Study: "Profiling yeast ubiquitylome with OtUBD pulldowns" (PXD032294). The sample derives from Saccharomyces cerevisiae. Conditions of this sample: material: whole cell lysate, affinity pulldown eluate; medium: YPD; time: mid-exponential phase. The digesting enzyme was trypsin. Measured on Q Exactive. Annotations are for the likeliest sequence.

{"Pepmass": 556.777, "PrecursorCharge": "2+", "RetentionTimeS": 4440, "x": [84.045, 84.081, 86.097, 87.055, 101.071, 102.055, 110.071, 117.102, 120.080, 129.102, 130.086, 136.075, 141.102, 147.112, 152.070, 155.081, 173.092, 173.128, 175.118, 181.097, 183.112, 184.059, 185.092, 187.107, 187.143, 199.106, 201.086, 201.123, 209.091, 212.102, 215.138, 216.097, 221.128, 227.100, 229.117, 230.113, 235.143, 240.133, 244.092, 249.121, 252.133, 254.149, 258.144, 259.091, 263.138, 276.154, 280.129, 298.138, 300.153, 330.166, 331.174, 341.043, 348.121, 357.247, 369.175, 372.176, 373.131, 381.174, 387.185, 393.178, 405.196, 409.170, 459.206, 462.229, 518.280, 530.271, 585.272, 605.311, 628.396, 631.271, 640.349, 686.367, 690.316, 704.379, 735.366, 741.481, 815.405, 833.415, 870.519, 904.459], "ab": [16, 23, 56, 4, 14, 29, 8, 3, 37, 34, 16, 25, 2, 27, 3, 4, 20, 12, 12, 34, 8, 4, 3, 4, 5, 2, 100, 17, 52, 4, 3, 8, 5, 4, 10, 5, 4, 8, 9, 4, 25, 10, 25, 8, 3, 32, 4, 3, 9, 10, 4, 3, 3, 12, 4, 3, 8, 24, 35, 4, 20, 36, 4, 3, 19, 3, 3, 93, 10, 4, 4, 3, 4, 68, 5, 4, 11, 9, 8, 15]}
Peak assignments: 84.045 is a1, 84.081 is Imm-K-17, 86.097 is Imm-L/I, 101.071 is Imm-Q, 102.055 is Imm-E, 129.102 is y1-18, 130.086 is y1-17, 147.112 is y1, 173.092 is int AE-28, 173.128 is int SI-28, 181.097 is a2, 183.112 is int SI-18, 187.107 is int VS, 201.086 is int AE, 201.123 is int SI, 209.091 is b2, 229.117 is int EV, 252.133 is a3, 258.144 is y2-18, 259.091 is int EE, 276.154 is y2, 280.129 is b3, 298.138 is int PAE, 300.153 is int AEV, 330.166 is int SIE, 372.176 is int IEE, 381.174 is a4, 387.185 is y3-18, 405.196 is y3, 409.170 is b4, 459.206 is int SIEE, 518.280 is y4, 605.311 is y5, 686.367 is y6-18, 704.379 is y6, 815.405 is y7-18, 833.415 is y7, 904.459 is y8
Best hit: [-17.0265]-QPAEVSIEEK
Match confidence: 99%
Modifications: cyclisation to pyroglutamate on the N-terminus
Calculated monoisotopic mass: 1111.5397 Da
Intensity explained: 78%
Backbone bonds with an ion: 8 of 9
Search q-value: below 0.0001
From protein: Pleiotropic ABC efflux transporter of multiple drugs (PDR5, P33302)
Protein positions: 973-982